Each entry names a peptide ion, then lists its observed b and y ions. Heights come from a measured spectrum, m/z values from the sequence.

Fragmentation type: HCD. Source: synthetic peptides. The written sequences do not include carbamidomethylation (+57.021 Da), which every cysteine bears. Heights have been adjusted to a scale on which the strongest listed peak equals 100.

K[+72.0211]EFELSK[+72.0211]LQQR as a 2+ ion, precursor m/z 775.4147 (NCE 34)
175.119; 61 "y_1"
303.178; 16 "y_2"
330.166; 51 "b_2"
431.236; 22 "y_3"
477.234; 30 "b_3"
544.320; 21 "y_4"
606.277; 10 "b_4"
744.436; 18 "y_5"
831.468; 69 "y_6"
944.552; 52 "y_7"
1073.595; 50 "y_8"
1220.663; 100 "y_9"
1349.706; 19 "y_10"

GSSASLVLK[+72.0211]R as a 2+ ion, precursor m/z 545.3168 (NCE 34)
145.061; 8 "b_2"
175.119; 32 "y_1"
232.093; 5 "b_3"
303.130; 2 "b_4"
350.739; 1 "y_5^2"
375.235; 20 "y_2"
390.162; 2 "b_5"
394.255; 1 "y_6^2"
458.261; 1 "b_9^2"
473.290; 1 "y_8^2"
488.319; 58 "y_3"
503.246; 1 "b_6"
587.388; 86 "y_4"
700.472; 51 "y_5"
787.504; 100 "y_6"
858.541; 26 "y_7"
945.573; 15 "y_8"

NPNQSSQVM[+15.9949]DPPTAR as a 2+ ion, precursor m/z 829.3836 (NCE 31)
175.119; 8 "y_1"
212.103; 11 "b_2"
246.156; 3 "y_2"
326.146; 6 "b_3"
347.204; 1 "y_3"
402.189; 1 "y_7^2"
444.257; 4 "y_4"
454.204; 10 "b_4"
541.237; 2 "b_5"
541.309; 100 "y_5"
628.269; 3 "b_6"
656.336; 3 "y_6"
666.814; 1 "y_12^2"
723.836; 1 "y_13^2"
756.327; 2 "b_7"
772.362; 2 "y_14^2"
803.372; 4 "y_7"
855.396; 2 "b_8"
902.440; 9 "y_8"
1030.499; 2 "y_9"
1117.458; 5 "b_10"
1117.531; 5 "y_10"
1204.563; 9 "y_11"
1332.621; 3 "y_12"
1412.611; 1 "b_13"
1446.664; 2 "y_13"
1543.717; 1 "y_14"

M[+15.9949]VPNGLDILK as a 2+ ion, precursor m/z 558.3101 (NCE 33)
147.113; 41 "y_1"
247.111; 19 "b_2"
260.197; 14 "y_2"
373.281; 7 "y_3"
435.258; 10 "y_8^2"
488.308; 6 "y_4"
658.413; 8 "y_6"
772.456; 13 "y_7"
869.509; 100 "y_8"

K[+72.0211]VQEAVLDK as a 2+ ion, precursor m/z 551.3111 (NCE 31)
147.113; 42 "y_1"
237.650; 1 "y_4^2"
262.140; 43 "y_2"
300.192; 55 "b_2"
375.224; 50 "y_3"
401.719; 4 "y_7^2"
474.292; 17 "y_4"
478.258; 1 "b_8^2"
545.329; 27 "y_5"
557.293; 6 "b_4"
628.330; 11 "b_5"
674.372; 38 "y_6"
727.398; 8 "b_6"
802.430; 100 "y_7"
840.483; 2 "b_7"
901.499; 28 "y_8"
955.509; 2 "b_8"

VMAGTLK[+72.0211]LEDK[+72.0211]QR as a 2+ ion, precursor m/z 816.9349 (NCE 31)
175.119; 50 "y_1"
231.116; 63 "b_2"
302.153; 22 "b_3"
303.178; 24 "y_2"
359.175; 3 "b_4"
460.222; 4 "b_5"
503.294; 46 "y_3"
508.278; 3 "b_9^2"
530.785; 4 "y_7^2"
573.307; 4 "b_6"
587.327; 9 "y_8^2"
618.321; 40 "y_4"
665.850; 5 "b_11^2"
747.363; 43 "y_5"
767.401; 1 "y_12^2"
773.423; 4 "b_7"
860.447; 98 "y_6"
886.507; 1 "b_8"
1015.549; 4 "b_9"
1060.563; 100 "y_7"
1130.576; 3 "b_10"
1173.647; 28 "y_8"
1274.695; 21 "y_9"
1331.717; 41 "y_10"
1402.754; 41 "y_11"
1533.794; 3 "y_12"

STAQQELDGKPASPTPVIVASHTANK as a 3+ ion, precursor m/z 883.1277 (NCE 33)
147.113; 10 "y_1"
189.087; 25 "b_2"
260.124; 8 "b_3"
261.156; 9 "y_2"
332.193; 7 "y_3"
388.183; 20 "b_4"
433.241; 18 "y_4"
470.764; 9 "y_9^2"
516.241; 15 "b_5"
568.825; 36 "y_11^2"
570.299; 21 "y_5"
619.349; 3 "y_12^2"
645.284; 14 "b_6"
657.320; 34 "b_13^2"
657.331; 34 "y_6"
667.875; 6 "y_13^2"
711.391; 6 "y_14^2"
728.369; 53 "y_7"
758.368; 12 "b_7"
795.436; 12 "y_16^2"
827.437; 61 "y_8"
854.431; 3 "b_17^2"
859.483; 4 "y_17^2"
873.395; 9 "b_8"
887.994; 16 "y_18^2"
930.416; 4 "b_9"
940.521; 72 "y_9"
945.508; 14 "y_19^2"
1002.050; 8 "y_20^2"
1039.589; 12 "y_10"
1066.571; 12 "y_21^2"
1130.600; 4 "y_22^2"
1136.642; 100 "y_11"
1226.601; 6 "b_12"
1230.148; 5 "y_24^2"
1237.690; 9 "y_12"
1313.633; 7 "b_13"
1334.743; 33 "y_13"
1421.775; 11 "y_14"
1492.812; 5 "y_15"
1511.734; 9 "b_15"
1589.865; 42 "y_16"

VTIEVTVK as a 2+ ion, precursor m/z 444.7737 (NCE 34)
147.113; 21 "y_1"
201.123; 19 "b_2"
314.207; 14 "b_3"
347.229; 79 "y_3"
395.239; 22 "y_7^2"
443.250; 41 "b_4"
542.318; 4 "b_5"
575.340; 1 "y_5"
643.366; 12 "b_6"
789.472; 100 "y_7"

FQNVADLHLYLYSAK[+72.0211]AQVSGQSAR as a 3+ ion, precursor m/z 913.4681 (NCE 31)
175.119; 62 "y_1"
246.156; 37 "y_2"
276.134; 27 "b_2"
333.188; 29 "y_3"
390.177; 22 "b_3"
463.230; 15 "b_8^2"
489.246; 4 "b_4"
518.268; 16 "y_5"
560.283; 9 "b_5"
605.300; 58 "y_6"
704.369; 37 "y_7"
788.394; 18 "b_7"
818.412; 1 "b_14^2"
832.427; 33 "y_8"
903.464; 100 "y_9"
918.470; 1 "b_15^2"
925.453; 1 "b_8"
953.989; 4 "b_16^2"
1038.537; 4 "b_9"
1103.580; 3 "y_10"
1139.579; 4 "b_20^2"
1174.617; 12 "y_11"
1201.600; 2 "b_10"
1261.650; 10 "y_12"
1424.713; 6 "y_13"
1477.747; 7 "b_12"
1635.817; 2 "b_14"
1700.860; 2 "y_15"
1951.003; 2 "y_17"

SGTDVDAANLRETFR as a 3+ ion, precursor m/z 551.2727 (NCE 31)
145.061; 22 "b_2"
175.119; 22 "y_1"
246.108; 12 "b_3"
322.187; 3 "y_2"
361.135; 9 "b_4"
411.235; 2 "y_6^2"
423.235; 11 "y_3"
468.257; 6 "y_7^2"
503.775; 12 "y_8^2"
539.294; 73 "y_9^2"
552.278; 26 "y_4"
596.807; 100 "y_10^2"
615.291; 1 "b_12^2"
646.341; 69 "y_11^2"
703.855; 84 "y_12^2"
754.379; 21 "y_13^2"
782.889; 14 "y_14^2"

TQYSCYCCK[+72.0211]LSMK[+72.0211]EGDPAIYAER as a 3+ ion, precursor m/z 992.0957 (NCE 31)
175.119; 28 "y_1"
188.103; 1 "y_3^2"
230.114; 37 "b_2"
304.162; 5 "y_2"
375.199; 25 "y_3"
393.177; 7 "b_3"
410.222; 11 "y_7^2"
480.209; 4 "b_4"
496.246; 1 "y_9^2"
538.262; 48 "y_4"
560.767; 1 "y_10^2"
651.346; 6 "y_5"
660.825; 2 "y_11^2"
718.786; 3 "b_10^2"
722.383; 6 "y_6"
726.345; 2 "y_12^2"
819.436; 100 "y_7"
826.403; 1 "y_14^2"
927.880; 2 "b_13^2"
934.463; 10 "y_8"
991.484; 49 "y_9"
1120.527; 32 "y_10"
1248.039; 1 "y_19^2"
1320.643; 17 "y_11"
1323.480; 1 "b_9"
1437.116; 1 "y_22^2"
1451.683; 6 "y_12"
1538.716; 6 "y_13"
1651.800; 1 "y_14"